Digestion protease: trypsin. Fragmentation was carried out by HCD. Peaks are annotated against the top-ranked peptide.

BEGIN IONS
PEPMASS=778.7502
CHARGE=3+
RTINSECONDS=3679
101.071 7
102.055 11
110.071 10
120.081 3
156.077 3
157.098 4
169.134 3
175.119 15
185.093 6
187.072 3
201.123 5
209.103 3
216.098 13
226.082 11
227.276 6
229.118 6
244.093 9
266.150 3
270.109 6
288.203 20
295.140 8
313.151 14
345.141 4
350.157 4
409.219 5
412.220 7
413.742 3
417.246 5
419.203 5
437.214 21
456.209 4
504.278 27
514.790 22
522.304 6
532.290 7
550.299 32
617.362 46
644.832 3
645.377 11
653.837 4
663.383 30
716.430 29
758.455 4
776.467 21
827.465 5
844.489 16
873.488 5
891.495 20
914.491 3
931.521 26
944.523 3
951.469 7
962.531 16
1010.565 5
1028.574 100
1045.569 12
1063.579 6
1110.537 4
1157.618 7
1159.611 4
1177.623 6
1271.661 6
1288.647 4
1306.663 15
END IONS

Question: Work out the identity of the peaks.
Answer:
ion	m/z
y_1	175.119
y_2	288.203
y_3	417.246
y_4	504.278
y_5	617.362
y_6	716.430
y_7	844.489
y_8	931.521
y_9	1028.574
y_9^2	514.790
y_10	1157.618
y_11	1271.661
b_2	229.118
b_4	437.214
b_5	550.299
b_6	663.383
b_7	776.467
b_8	891.495
b_9	962.531
b_10	1063.579
b_10^2	532.290
b_11	1177.623
b_12	1306.663
b_12^2	653.837
y_7-NH3	827.465
y_7-H2O^2	413.742
y_8-NH3	914.491
y_9-H2O	1010.565
b_4-H2O	419.203
b_6-H2O	645.377
b_7-H2O	758.455
b_8-H2O	873.488
b_9-H2O	944.523
b_10-H2O	1045.569
b_11-H2O	1159.611
b_12-H2O	1288.647
b_12-H2O^2	644.832
a_1	102.055
a_2	201.123
a_4	409.219
a_5	522.304
internal-PS-CO	157.098
internal-PS	185.093
internal-DA	187.072
internal-AH	209.103
internal-TN	216.098
internal-NE-H2O	226.082
internal-NE	244.093
internal-PSQ-H2O	295.140
internal-PSQ	313.151
internal-TNE	345.141
internal-PSQV	412.220
immonium Q	101.071
immonium H	110.071

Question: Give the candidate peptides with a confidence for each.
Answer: EVAHIIIDATNEPSQVISEIR
Est. probability: 99%

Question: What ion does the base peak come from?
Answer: m/z 1028.574 is labelled y_9, which refers to the last 9 residues (PSQVISEIR), charge 1+.